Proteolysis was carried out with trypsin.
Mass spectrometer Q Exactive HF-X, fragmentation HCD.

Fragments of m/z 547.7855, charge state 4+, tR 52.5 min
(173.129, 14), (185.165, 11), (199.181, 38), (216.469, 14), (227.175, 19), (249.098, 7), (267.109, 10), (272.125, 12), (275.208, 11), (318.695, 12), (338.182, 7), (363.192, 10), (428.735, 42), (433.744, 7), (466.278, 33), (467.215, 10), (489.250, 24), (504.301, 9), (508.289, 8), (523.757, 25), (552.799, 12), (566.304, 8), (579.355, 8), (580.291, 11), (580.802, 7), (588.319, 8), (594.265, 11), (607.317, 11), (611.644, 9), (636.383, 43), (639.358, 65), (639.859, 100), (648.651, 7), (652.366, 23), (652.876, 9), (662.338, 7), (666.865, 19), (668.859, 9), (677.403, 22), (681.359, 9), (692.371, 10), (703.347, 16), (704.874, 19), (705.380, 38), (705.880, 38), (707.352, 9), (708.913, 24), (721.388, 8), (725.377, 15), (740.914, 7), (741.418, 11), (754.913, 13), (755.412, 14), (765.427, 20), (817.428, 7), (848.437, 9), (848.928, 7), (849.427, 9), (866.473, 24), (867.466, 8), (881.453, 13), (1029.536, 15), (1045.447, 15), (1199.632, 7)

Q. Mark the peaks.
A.
y3	466.278
y4	579.355
y5	636.383
y5(2+)	318.695
y6	765.427
y7	866.473
y7(2+)	433.744
y8	1029.536
y10	1199.632
y11(2+)	668.859
y14(2+)	848.437
y15(3+)	611.644
b2	227.175
b6	721.388
b9(2+)	523.757
b12-H2O(2+)	703.347
a2	199.181

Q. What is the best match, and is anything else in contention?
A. LLEHVEMHGLYTEGLYRK - 0.99

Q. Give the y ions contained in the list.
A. y3, y4, y5, y6, y7, y8, y10, y11, y14 and y15.